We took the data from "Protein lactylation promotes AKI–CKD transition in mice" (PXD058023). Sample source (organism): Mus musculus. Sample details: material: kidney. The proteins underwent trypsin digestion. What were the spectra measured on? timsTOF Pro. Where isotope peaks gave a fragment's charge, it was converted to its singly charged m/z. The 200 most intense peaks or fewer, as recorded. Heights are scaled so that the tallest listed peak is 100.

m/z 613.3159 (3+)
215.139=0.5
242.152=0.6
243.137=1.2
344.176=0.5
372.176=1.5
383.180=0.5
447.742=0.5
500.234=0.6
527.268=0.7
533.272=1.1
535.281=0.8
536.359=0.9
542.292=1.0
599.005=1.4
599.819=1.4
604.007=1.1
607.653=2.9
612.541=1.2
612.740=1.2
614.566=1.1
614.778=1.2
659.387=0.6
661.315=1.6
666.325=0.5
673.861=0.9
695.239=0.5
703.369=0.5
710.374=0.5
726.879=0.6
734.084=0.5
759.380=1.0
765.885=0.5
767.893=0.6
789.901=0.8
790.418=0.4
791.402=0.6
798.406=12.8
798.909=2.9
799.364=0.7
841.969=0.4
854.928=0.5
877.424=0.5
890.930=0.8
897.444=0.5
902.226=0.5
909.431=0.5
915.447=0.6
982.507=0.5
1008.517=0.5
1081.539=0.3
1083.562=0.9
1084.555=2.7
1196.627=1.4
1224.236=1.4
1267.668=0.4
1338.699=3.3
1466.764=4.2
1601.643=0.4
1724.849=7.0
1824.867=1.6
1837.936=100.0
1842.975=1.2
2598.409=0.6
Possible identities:
#1 LEEQAALHK(hib)ADIEER | 0.40
Observed mass: 1836.926 Da
Fragment ions: 215.139 is a2; 243.137 is b2; 372.176 is b3; 500.234 is b4; 533.272 is y8-H2O^2; 661.315 is y5; 703.369 is b12^2; 759.380 is b13-NH3^2; 767.893 is b13^2; 789.901 is y13-NH3^2; 798.406 is y13^2; 798.909 is y13^2 isotope; 1196.627 is y9; 1267.668 is y10; 1338.699 is y11; 1466.764 is y12; 1724.849 is y14; 1837.936 is prec